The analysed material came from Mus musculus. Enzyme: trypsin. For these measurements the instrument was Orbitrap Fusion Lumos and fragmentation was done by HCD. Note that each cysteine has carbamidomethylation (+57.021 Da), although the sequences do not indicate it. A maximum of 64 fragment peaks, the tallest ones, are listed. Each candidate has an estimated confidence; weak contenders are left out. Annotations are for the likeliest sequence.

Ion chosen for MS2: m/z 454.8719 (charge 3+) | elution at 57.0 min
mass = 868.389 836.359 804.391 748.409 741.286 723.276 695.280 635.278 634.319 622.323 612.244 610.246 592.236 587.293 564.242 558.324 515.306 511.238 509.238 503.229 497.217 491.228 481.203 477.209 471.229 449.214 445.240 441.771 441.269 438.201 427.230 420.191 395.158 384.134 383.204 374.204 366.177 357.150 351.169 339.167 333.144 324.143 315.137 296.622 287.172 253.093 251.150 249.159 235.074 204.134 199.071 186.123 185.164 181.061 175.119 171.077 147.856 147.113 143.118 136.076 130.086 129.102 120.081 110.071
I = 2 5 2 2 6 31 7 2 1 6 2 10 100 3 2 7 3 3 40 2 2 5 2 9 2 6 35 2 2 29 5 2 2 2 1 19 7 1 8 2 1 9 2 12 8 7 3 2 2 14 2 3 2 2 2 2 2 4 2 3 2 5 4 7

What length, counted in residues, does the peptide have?
It has 12 residues.

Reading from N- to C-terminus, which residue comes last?
Lysine, K.

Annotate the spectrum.
147.11: y1 +K, 204.13: y2 +G, 351.17: y3 +M[+15.9949], 438.20: y4 +S, 509.24: y5 +A, 622.32: y6 +L, 868.39: y8 +DM, 503.23: y9++ +H, 610.25: b5, 741.29: b6 +M, 129.10: y1-H2O, 130.09: y1-NH3, 186.12: y2-H2O, 287.17: y3-CH4SO, 374.20: y4-CH4SO, 420.19: y4-H2O, 445.24: y5-CH4SO, 491.23: y5-H2O, 558.32: y6-CH4SO, 804.39: y8-CH4SO, 471.23: y9-CH4SO++, 477.21: b4-H2O, 592.24: b5-H2O, 296.62: b5-H2O++, 723.28: b6-H2O, 836.36: b7-H2O, 235.07: internal SM[+15.9949], 251.15: internal LH, 253.09: internal HD, 366.18: internal DLH, 384.13: internal HDM, 481.20: internal DLHD, 497.22: internal LHDM, 110.07: immonium H

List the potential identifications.
EDLHDMLASM[+15.9949]GK
Probability correct: 99%

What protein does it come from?
Myosin, light chain 12A, regulatory, non-sarcomeric (Myl12a, Q6ZWQ9), residues 52 to 63; number of other genes with the same peptide: 2.

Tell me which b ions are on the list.
b5 and b6.